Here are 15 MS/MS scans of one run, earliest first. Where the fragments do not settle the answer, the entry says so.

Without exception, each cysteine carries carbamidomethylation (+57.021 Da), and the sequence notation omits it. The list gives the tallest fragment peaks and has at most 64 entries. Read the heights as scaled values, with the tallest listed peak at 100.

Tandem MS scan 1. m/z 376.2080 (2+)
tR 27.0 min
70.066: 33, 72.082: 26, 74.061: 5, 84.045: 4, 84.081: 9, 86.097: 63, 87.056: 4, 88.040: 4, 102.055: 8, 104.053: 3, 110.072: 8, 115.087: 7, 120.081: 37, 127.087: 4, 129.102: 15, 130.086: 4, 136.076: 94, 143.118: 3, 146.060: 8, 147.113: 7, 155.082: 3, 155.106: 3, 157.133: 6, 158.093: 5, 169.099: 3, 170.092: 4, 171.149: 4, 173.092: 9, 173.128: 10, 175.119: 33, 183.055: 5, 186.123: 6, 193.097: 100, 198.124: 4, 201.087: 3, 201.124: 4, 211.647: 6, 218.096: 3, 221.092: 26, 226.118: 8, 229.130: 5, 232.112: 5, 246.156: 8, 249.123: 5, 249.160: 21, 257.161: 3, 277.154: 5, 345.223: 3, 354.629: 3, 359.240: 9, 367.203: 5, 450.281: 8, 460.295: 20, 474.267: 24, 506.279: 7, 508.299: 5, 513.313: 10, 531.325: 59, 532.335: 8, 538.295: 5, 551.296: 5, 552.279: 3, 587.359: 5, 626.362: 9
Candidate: GYATLAR
Confidence in the match: more likely than not, 75%
Other candidates: -
What each peak is: imm T at 74.061, imm L/I at 86.097, imm Y at 136.076, internal AT-H2O at 155.082, y1-NH3 at 158.093, internal AT at 173.092, y1 at 175.119, a2 at 193.097, b2 at 221.092, y2-NH3 at 229.130, y2 at 246.156, y5-H2O²⁺ at 257.161, y3 at 359.240, precursor-H2O²⁺ at 367.203, y5-H2O at 513.313, y5 at 531.325

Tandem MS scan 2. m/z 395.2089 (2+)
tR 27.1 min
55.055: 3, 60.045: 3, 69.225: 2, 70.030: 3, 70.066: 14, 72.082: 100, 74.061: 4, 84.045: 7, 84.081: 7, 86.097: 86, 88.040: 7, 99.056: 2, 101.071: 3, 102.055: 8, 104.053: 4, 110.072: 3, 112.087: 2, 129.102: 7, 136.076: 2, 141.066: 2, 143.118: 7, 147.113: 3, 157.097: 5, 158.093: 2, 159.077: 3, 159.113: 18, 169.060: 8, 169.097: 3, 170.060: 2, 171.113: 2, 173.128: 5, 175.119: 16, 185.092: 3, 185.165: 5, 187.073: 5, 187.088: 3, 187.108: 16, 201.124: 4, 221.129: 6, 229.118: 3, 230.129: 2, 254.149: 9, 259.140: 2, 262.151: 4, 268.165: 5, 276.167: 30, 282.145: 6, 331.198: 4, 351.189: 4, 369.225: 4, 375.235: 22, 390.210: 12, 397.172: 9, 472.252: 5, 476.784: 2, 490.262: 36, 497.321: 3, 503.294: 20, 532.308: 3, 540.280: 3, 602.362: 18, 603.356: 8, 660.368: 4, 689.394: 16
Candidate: EGLDVTR
Confidence in the match: almost certain, 98%
Other candidates: -
What each peak is: imm V at 72.082, imm T at 74.061, imm E-H2O at 84.045, imm L/I at 86.097, imm D at 88.040, a1 at 102.055, imm R-NH3 at 112.087, internal GL-CO at 143.118, y1-NH3 at 158.093, a2 at 159.077, b2-H2O at 169.060, internal GL at 171.113, internal VT-CO at 173.128, y1 at 175.119, b2 at 187.073, internal VT at 201.124, internal LD at 229.118, y2-NH3 at 259.140, y2 at 276.167, b3-H2O at 282.145, y3 at 375.235, b4-H2O at 397.172, y4-H2O at 472.252, y4 at 490.262, y6 at 660.368
Probably co-isolated: VSVLQSR, 2+, precursor 394.73. Ions: b2 at 187.108, y2 at 262.151, y3 at 390.210, y4 at 503.294, y5 at 602.362, y6 at 689.394

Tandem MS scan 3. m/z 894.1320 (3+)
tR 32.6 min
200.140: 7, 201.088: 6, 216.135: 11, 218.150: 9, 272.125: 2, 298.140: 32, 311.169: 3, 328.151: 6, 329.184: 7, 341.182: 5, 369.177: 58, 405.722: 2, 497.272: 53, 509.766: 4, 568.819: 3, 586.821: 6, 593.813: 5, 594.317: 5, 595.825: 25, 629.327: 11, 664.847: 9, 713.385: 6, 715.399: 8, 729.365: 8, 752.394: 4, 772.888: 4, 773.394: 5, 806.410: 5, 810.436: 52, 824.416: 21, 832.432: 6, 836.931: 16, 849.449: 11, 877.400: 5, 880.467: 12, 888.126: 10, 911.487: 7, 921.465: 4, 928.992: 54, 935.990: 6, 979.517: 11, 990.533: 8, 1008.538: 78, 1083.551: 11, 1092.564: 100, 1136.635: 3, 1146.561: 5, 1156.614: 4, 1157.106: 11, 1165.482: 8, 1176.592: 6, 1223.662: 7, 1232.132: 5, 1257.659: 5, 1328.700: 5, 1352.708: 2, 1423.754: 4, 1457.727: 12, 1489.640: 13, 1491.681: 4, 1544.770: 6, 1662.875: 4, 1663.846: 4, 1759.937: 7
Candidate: none found

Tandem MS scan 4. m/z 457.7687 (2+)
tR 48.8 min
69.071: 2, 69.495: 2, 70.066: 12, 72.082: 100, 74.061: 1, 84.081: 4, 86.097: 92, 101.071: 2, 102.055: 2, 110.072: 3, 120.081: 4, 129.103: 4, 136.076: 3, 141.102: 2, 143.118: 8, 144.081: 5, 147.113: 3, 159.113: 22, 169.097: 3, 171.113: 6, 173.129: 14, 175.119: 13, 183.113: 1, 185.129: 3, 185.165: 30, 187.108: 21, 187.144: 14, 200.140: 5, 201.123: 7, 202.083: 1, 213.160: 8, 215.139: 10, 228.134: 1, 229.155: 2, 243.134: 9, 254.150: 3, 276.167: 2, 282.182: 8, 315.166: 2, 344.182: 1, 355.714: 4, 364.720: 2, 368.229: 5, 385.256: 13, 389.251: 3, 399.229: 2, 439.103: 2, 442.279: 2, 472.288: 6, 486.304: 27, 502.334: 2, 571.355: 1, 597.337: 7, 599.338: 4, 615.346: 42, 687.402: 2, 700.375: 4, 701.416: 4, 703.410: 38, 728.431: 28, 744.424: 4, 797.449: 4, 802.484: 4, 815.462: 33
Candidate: VSIETPIR
Confidence in the match: almost certain, 98%
Other candidates: -
What each peak is: imm P at 70.066, imm V at 72.082, imm T at 74.061, imm L/I at 86.097, imm E at 102.055, a2 at 159.113, b2-H2O at 169.097, internal SI-CO at 173.129, y1 at 175.119, internal SI-H2O at 183.113, b2 at 187.108, internal SI at 201.123, internal IE-CO at 215.139, internal IE at 243.134, b3-H2O at 282.182, internal IET at 344.182, y6-H2O²⁺ at 355.714, y6²⁺ at 364.720, y3-NH3 at 368.229, y3 at 385.256, y7-H2O²⁺ at 399.229, y4 at 486.304, y5-H2O at 597.337, y5 at 615.346, y6 at 728.431, y7-H2O at 797.449, y7 at 815.462
Probably co-isolated: LVSNLITR, 2+, precursor 458.28. Ions: b2 at 213.160, y2 at 276.167, y3 at 389.251, y4 at 502.334, y6 at 703.410, y7 at 802.484

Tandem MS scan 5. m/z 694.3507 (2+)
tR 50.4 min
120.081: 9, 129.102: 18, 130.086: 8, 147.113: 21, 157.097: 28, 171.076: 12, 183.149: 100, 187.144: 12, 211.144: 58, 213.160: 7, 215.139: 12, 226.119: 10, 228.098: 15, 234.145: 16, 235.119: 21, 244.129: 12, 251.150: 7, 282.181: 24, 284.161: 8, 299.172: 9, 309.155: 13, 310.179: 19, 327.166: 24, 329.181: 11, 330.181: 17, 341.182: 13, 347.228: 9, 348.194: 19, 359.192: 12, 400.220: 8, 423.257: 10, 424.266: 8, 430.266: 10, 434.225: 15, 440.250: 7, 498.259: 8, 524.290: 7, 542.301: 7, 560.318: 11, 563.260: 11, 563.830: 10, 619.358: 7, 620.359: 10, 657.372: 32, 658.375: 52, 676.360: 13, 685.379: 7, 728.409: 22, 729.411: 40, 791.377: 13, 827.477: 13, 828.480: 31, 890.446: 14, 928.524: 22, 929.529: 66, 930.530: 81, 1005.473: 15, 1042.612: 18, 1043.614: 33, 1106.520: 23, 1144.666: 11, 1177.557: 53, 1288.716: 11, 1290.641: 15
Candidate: not identified
Some peaks fit a peptide that may have been co-isolated: VGSTLTVAPHIYK, 2+, precursor 693.39. Ions: y1 at 147.113, b2 at 157.097, b3 at 244.129, y3 at 423.257, y4 at 560.318, y5 at 657.372, b7 at 658.375, y6 at 728.409, b8 at 729.411, y7 at 827.477, y8 at 928.524

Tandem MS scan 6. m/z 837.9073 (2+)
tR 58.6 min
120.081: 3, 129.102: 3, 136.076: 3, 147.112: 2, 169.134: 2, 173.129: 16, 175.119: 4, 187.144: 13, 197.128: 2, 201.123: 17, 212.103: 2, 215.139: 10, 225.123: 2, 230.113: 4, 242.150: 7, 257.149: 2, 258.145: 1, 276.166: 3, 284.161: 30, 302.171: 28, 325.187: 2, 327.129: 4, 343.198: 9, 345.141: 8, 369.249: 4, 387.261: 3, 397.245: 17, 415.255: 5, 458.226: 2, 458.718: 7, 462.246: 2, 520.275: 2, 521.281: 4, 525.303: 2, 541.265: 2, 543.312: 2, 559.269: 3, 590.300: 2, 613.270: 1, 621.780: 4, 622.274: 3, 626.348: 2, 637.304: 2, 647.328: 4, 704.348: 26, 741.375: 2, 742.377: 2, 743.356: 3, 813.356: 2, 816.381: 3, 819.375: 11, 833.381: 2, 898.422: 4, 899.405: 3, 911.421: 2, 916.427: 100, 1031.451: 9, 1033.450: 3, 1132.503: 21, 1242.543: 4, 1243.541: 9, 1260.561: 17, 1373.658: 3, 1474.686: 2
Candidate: unassigned

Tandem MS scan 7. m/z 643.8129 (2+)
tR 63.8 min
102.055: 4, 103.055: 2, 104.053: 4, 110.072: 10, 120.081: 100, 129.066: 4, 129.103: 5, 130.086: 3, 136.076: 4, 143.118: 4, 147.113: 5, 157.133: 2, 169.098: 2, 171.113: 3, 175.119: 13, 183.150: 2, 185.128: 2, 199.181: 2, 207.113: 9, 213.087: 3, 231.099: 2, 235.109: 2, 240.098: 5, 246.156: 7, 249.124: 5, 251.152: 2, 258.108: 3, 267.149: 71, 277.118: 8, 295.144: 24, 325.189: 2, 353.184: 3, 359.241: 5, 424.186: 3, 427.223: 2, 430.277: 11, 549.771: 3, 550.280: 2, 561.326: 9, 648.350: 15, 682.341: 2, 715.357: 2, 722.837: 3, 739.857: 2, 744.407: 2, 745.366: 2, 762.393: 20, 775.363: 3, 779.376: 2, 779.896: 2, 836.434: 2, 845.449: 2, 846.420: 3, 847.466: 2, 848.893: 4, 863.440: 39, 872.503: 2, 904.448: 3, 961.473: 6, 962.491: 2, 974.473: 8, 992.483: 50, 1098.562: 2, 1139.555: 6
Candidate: unassigned

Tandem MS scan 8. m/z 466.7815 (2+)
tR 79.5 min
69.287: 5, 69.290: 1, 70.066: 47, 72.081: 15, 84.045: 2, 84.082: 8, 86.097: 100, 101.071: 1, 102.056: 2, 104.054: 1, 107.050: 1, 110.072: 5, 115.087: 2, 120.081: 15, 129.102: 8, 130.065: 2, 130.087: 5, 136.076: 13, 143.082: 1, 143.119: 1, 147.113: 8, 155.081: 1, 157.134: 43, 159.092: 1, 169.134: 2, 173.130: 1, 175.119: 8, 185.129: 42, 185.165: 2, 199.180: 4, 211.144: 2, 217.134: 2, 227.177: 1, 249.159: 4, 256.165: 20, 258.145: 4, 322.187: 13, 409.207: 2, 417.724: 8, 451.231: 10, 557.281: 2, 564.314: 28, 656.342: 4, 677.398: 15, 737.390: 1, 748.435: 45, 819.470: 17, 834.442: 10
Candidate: IAAIM[+15.9949]AAKK
Confidence in the match: about even, 55%
Other candidates: -
What each peak is: imm K-NH3 at 84.082, imm L/I at 86.097, imm M at 104.054, internal AA-CO at 115.087, y1-H2O at 129.102, y1-NH3 at 130.087, internal AA at 143.082, y1 at 147.113, a2 at 157.134, b2 at 185.129, b3 at 256.165, y5 at 564.314, y6 at 677.398, y7 at 748.435, y8 at 819.470

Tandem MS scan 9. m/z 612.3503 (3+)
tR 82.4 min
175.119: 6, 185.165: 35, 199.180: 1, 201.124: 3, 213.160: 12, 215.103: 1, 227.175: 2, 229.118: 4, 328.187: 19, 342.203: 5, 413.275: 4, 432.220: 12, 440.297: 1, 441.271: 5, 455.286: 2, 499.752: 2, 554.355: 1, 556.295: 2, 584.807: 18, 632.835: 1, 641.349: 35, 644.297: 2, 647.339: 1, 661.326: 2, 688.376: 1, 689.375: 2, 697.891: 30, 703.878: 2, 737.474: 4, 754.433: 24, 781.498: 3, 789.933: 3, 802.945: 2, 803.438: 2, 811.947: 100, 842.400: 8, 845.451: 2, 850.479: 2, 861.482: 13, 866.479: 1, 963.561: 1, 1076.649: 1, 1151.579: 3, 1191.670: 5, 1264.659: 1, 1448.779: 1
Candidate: unassigned

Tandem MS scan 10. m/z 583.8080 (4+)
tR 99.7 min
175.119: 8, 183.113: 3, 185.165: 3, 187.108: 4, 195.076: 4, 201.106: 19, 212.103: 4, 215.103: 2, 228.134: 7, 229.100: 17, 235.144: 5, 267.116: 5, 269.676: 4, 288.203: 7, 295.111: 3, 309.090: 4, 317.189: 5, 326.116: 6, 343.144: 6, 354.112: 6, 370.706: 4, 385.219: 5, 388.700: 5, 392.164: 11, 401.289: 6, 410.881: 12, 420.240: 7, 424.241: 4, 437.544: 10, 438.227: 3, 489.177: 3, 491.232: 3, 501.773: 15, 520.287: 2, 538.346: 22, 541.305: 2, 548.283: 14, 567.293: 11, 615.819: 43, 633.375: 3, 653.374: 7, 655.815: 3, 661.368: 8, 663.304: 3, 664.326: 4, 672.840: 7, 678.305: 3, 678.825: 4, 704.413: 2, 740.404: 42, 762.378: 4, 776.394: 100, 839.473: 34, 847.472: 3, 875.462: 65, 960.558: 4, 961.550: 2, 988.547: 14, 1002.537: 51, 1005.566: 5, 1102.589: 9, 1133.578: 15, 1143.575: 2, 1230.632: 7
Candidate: no peptide assigned

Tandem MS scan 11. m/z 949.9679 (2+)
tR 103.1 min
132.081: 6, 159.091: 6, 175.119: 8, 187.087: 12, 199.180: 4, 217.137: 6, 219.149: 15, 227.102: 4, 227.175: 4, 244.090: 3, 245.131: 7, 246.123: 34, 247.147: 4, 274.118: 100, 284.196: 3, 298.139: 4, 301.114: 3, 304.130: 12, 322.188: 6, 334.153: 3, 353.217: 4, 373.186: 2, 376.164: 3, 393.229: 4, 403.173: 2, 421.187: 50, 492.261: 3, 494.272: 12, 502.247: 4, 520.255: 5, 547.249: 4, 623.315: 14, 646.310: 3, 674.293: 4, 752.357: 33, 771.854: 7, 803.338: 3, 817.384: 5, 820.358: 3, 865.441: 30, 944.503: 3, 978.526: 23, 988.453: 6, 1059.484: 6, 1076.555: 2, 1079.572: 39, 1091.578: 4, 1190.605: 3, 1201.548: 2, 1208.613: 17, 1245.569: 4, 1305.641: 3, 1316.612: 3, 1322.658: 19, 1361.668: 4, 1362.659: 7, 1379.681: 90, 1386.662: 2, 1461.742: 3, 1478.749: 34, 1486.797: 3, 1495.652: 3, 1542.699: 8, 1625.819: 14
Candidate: no reliable match

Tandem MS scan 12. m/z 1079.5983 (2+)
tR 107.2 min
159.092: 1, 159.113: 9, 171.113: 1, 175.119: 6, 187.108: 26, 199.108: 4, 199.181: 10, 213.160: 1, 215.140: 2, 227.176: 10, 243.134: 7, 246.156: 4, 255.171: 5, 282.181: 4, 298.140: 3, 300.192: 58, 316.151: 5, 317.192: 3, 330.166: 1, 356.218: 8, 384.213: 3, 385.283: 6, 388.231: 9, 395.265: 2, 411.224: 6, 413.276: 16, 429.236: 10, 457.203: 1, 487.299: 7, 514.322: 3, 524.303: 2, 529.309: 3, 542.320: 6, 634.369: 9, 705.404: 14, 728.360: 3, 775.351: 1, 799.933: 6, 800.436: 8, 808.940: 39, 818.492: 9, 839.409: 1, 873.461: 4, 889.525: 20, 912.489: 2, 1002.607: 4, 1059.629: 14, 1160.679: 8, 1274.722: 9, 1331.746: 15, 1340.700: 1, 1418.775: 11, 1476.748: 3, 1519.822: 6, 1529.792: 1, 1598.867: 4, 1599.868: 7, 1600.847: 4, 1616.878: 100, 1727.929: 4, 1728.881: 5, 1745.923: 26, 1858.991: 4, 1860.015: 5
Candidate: no confident match

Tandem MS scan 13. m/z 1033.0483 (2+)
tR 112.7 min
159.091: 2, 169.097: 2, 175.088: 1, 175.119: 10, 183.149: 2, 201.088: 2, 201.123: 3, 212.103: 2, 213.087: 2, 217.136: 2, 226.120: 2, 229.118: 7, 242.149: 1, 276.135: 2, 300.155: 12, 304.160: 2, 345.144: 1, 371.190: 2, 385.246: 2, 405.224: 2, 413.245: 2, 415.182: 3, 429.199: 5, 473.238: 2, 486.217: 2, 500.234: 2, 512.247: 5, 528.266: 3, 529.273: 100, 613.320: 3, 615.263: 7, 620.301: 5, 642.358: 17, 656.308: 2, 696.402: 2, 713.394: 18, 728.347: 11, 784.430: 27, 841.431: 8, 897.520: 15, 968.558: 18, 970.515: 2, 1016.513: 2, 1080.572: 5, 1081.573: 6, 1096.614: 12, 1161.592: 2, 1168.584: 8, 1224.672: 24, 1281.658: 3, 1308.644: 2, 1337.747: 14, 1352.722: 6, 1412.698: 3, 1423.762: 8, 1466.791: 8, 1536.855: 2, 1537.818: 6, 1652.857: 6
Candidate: not identified

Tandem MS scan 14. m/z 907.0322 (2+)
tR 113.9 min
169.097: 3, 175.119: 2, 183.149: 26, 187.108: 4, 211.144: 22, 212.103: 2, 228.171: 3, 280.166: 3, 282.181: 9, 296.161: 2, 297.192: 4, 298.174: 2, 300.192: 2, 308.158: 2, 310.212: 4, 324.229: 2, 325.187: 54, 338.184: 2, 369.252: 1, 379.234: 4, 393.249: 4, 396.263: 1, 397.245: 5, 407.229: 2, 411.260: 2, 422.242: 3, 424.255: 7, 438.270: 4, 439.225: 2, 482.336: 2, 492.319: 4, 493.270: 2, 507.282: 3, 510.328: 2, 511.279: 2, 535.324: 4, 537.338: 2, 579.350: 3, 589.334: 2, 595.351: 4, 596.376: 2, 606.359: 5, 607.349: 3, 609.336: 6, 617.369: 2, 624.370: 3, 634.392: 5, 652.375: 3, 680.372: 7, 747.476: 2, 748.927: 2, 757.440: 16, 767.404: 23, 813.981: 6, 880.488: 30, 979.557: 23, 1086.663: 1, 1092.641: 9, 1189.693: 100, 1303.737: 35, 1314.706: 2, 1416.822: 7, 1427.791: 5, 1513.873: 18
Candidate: not identified

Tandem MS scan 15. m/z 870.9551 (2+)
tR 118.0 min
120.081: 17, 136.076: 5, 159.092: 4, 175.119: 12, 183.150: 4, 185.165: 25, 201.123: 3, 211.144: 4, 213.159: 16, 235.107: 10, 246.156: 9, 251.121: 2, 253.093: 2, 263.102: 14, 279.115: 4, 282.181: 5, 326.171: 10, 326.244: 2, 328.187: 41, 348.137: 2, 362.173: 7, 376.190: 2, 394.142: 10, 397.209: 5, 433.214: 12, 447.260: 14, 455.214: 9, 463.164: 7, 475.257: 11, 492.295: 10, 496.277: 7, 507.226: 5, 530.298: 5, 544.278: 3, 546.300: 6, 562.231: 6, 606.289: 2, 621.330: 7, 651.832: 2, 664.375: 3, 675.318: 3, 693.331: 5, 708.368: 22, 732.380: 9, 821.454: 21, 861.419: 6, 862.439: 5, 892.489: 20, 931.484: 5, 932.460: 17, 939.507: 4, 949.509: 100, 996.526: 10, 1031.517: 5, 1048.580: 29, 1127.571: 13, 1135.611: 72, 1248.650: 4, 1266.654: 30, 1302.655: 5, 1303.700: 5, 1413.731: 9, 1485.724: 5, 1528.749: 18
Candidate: not identified
Some peaks fit a peptide that may have been co-isolated: TALVAHAFQGMPLDEVAEWLGSNR, 3+, precursor 871.43. Ions: y1 at 175.119, y4 at 433.214, y5 at 546.300, b7 at 664.375, y6 at 732.380, y7 at 861.419, y8 at 932.460, b9 at 939.507, b10 at 996.526, b11 at 1127.571, y13 at 1485.724

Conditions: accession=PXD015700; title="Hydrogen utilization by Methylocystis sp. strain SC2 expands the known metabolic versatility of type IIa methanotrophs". Species of origin: Methylocystis hydrogenophila. Sample details: strain: SC2; material: cells. Proteins were cut into peptides with trypsin. MS used: Q Exactive.